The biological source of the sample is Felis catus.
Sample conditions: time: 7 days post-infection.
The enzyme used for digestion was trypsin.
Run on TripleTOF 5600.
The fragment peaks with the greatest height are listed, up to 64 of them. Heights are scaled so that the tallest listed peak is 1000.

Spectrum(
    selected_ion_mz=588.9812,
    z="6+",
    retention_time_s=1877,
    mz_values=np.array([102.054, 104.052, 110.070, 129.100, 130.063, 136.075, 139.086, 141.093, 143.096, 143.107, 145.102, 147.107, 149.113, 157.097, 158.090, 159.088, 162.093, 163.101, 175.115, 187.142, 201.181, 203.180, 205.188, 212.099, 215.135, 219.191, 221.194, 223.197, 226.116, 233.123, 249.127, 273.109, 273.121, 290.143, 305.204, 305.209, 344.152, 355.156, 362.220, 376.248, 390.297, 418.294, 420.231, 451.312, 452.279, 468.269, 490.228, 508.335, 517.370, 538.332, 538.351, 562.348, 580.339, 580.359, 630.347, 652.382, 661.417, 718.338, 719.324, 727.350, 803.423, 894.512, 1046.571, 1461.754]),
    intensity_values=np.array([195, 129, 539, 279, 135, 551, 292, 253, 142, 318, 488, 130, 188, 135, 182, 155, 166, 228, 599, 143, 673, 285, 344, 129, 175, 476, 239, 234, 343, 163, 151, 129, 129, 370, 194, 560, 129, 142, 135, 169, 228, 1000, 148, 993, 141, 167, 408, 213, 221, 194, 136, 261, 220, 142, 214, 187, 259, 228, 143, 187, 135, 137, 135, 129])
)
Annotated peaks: 451.312 -> y(1), 538.351 -> y(2), 652.382 -> y(3), 894.512 -> y(5), 418.294 -> b(1), 517.370 -> b(2), 1046.571 -> b(6), 630.347 -> b(8)++, 1461.754 -> b(10), 390.297 -> a(1), 344.152 -> int(AGTN), 355.156 -> int(PQE), 102.054 -> imm E, 104.052 -> imm M, 110.070 -> imm H, 136.075 -> imm Y, 305.209 -> whole tag
Candidate sequences:
- [+304.2054]-IVQTYHVNMAGTNPYTTITPQEINSK[+304.2054] (confidence 90%)
PTMs: an iTRAQ 8-plex tag on the N-terminus and an iTRAQ 8-plex tag on K26 | Calculated monoisotopic mass: 3527.8544 Da | Mass error: -3.1 ppm | Cleavages seen: 9 of 25 | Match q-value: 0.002 | Neutral mass: 3527.844 Da | Stretches of unproven order: Q3-H6, V7-N8, M9-A10, G11-Q21, E22-I23